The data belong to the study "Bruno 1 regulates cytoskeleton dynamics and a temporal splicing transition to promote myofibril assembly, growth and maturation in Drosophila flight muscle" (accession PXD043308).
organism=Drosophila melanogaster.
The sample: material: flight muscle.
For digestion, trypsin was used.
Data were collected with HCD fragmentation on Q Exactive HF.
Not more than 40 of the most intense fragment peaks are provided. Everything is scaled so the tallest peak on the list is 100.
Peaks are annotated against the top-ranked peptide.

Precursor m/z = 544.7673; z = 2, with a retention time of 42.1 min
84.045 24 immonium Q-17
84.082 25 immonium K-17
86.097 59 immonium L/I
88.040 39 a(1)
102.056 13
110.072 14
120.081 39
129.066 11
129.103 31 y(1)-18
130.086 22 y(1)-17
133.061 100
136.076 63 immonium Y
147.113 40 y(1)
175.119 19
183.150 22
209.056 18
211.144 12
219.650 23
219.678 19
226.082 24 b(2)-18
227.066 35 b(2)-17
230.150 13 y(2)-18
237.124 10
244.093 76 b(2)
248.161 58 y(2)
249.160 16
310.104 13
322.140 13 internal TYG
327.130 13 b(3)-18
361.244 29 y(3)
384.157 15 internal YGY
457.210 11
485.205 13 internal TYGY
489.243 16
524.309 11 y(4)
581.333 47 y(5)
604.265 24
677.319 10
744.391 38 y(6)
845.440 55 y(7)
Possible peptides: {"DQTYGYITK": "99%"}
Chemical formula: C49H73N11O17 | Error: +1.3 ppm | Intensity explained: 66% | Protein match: Large ribosomal subunit protein uL23m (mRpL23, Q9W021) | Precursor neutral mass: 1087.520 Da | Residues the ladder does not order: D1-Q2